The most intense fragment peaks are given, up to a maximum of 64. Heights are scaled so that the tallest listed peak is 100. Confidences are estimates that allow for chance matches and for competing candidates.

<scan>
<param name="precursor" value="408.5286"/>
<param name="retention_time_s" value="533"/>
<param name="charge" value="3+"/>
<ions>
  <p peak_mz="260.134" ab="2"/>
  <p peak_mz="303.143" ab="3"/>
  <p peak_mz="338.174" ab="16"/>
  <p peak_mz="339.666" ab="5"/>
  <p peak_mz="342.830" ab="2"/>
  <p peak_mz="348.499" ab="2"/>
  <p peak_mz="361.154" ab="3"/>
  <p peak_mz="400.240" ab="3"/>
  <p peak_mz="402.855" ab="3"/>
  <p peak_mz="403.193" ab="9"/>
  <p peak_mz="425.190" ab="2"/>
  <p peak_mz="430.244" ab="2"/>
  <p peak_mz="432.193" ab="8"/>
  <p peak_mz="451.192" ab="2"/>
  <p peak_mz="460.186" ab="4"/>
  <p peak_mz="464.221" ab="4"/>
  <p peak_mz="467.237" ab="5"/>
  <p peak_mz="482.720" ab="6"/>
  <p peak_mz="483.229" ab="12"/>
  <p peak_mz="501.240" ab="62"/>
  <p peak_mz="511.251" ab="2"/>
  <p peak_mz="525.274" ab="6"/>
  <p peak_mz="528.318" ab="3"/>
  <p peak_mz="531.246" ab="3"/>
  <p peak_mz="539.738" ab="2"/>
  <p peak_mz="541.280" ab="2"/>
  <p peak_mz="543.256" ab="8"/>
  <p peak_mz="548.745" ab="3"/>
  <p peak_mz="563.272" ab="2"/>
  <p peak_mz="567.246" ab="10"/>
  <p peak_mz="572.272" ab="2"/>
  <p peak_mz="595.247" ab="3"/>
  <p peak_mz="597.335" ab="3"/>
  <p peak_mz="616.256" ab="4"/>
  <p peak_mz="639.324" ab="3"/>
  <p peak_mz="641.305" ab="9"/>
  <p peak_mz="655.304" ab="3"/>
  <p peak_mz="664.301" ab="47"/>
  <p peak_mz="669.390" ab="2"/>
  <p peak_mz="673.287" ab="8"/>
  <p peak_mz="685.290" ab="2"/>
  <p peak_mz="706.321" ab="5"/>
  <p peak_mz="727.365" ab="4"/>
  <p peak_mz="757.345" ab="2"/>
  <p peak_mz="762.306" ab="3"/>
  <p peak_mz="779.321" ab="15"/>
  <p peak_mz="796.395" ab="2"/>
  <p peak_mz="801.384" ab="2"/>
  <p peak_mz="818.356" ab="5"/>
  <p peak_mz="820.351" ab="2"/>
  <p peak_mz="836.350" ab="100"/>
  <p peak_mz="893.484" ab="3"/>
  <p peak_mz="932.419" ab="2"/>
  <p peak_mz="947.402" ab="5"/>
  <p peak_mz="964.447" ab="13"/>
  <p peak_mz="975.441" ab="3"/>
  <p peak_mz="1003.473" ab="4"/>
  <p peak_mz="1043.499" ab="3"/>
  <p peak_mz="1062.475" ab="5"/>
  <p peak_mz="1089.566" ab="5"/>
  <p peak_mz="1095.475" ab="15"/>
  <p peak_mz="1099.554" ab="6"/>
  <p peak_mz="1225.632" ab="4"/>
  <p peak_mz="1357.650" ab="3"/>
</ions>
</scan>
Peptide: KMKGDYYRY (0.99)
Modifications: none; Calculated mass: 1222.5805 Da; Precursor mass error: -13.5 ppm; Intensity explained: 64%; Bond coverage: 7 of 8; Order not shown by the fragments: R8-Y9
Matched peaks: y6 836.35, y3 501.24, y4 664.30, y2 338.17, y8 1095.48, y5 779.32, y7 964.45, y3-H2O 483.23, b5-NH3 543.26, y7^2 482.72, b6-NH3 706.32, y7-NH3 947.40, y6-H2O 818.36, y5-NH3 762.31, precursor-NH3^3 402.86, b2 260.13, y8-NH3^2 539.74

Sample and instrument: The sample derives from Homo sapiens. Conditions of this sample: material: pleural effusion cells; clinical group: epithelioid malignant pleural mesothelioma; extract: HLA class I peptides (W6/32 immunoprecipitation). Undigested sample; no protease applied. Spectra were acquired on Bruker Daltonics timsTOF series.